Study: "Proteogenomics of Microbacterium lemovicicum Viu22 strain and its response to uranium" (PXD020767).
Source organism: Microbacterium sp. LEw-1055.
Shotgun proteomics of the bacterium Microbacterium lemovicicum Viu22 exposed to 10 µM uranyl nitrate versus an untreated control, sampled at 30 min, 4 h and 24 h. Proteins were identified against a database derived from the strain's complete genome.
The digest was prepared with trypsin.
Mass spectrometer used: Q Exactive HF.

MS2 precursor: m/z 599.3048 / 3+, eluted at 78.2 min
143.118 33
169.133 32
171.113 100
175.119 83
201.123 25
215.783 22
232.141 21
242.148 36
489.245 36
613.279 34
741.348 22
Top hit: VAAVGETTAAALQSMGYR - 90%
Mods: none
Formula: C76H126N22O26S
Observed mass: 1794.893 Da
Stretches of unproven order: V1-A2, V4-L12, S14-Y17
Peak identities: 175.119 -> y1, 613.279 -> y5, 741.348 -> y6, 171.113 -> b2, 242.148 -> b3, 143.118 -> a2